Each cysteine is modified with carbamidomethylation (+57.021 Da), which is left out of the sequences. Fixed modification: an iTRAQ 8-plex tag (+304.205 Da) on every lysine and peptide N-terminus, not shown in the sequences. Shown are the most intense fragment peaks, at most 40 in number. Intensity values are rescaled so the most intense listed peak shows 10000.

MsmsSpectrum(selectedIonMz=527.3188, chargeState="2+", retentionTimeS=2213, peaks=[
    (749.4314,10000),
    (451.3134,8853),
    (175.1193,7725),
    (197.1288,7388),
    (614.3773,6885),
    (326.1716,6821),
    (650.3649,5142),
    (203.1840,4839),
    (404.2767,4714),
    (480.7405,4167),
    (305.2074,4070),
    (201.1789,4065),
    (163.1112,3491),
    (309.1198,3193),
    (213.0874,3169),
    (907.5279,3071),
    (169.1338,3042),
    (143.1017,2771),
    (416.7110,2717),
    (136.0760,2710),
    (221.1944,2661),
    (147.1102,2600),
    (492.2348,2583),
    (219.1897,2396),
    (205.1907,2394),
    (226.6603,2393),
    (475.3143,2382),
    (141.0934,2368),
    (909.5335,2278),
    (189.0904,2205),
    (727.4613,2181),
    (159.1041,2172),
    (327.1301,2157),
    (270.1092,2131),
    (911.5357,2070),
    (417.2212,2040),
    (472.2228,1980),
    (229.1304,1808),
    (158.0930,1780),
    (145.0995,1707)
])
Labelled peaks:
175.1193: y1
650.3649: y6
404.2767: b1
475.3143: b2
158.0930: y1-NH3
229.1304: y2-NH3
Sequences that fit:
1) VAFSVAR - 0.80
2) another sequence or form - 0.20

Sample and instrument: Source organism: Sus scrofa domesticus. Proteins were cut into peptides with trypsin. Fragmentation by HCD; spectra measured on Orbitrap Fusion.